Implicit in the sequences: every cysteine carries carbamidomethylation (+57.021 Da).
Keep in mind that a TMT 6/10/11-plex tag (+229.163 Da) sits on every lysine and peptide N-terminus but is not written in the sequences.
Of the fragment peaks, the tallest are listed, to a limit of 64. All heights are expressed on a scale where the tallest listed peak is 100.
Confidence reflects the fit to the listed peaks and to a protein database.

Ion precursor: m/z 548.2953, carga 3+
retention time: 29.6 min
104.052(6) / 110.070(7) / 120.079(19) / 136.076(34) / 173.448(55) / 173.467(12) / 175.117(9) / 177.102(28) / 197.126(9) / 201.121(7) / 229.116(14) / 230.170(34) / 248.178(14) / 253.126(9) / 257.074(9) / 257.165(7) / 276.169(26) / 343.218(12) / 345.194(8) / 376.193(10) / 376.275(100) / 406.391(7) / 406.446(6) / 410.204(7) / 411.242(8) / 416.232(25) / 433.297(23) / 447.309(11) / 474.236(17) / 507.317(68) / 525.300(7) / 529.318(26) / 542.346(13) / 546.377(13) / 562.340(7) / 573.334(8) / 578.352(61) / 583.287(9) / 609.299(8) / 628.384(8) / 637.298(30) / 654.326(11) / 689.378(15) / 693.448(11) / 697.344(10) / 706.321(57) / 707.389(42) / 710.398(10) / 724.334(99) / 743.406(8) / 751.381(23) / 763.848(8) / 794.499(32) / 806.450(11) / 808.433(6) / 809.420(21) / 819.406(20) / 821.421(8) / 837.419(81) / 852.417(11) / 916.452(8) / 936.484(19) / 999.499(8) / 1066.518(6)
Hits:
  DEYSLVEAMK (confidence 99%)
Elemental formula: C67[13C]8H121N13[15N]2O23S | Theoretical neutral mass: 1641.8690 Da | Error: -3.0 ppm | Backbone bonds with an ion: 9 of 9 | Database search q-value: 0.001 | Order taken from the database: none
Annotated peaks:
104.052(6) <immonium M> / 110.070(7) <unassigned> / 120.079(19) <unassigned> / 136.076(34) <immonium Y> / 173.448(55) <unassigned> / 173.467(12) <unassigned> / 175.117(9) <unassigned> / 177.102(28) <unassigned> / 197.126(9) <unassigned> / 201.121(7) <int(SL)> / 229.116(14) <int(VE)> / 230.170(34) <intact tag> / 248.178(14) <unassigned> / 253.126(9) <unassigned> / 257.074(9) <unassigned> / 257.165(7) <unassigned> / 276.169(26) <unassigned> / 343.218(12) <unassigned> / 345.194(8) <b1> / 376.193(10) <unassigned> / 376.275(100) <y1> / 406.391(7) <unassigned> / 406.446(6) <unassigned> / 410.204(7) <unassigned> / 411.242(8) <unassigned> / 416.232(25) <unassigned> / 433.297(23) <unassigned> / 447.309(11) <unassigned> / 474.236(17) <b2> / 507.317(68) <y2> / 525.300(7) <unassigned> / 529.318(26) <unassigned> / 542.346(13) <unassigned> / 546.377(13) <unassigned> / 562.340(7) <unassigned> / 573.334(8) <unassigned> / 578.352(61) <y3> / 583.287(9) <unassigned> / 609.299(8) <a3> / 628.384(8) <unassigned> / 637.298(30) <b3> / 654.326(11) <unassigned> / 689.378(15) <y4-H2O> / 693.448(11) <unassigned> / 697.344(10) <unassigned> / 706.321(57) <b4-H2O> / 707.389(42) <y4> / 710.398(10) <unassigned> / 724.334(99) <b4> / 743.406(8) <unassigned> / 751.381(23) <unassigned> / 763.848(8) <unassigned> / 794.499(32) <unassigned> / 806.450(11) <y5> / 808.433(6) <unassigned> / 809.420(21) <a5> / 819.406(20) <b5-H2O> / 821.421(8) <unassigned> / 837.419(81) <b5> / 852.417(11) <unassigned> / 916.452(8) <unassigned> / 936.484(19) <b6> / 999.499(8) <unassigned> / 1066.518(6) <unassigned>

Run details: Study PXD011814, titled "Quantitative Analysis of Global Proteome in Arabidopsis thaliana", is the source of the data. The sample comes from Arabidopsis thaliana. Experimental condition: material: seedling. Proteolytic enzyme: trypsin. Fragment spectra were generated by HCD and measured on Q Exactive.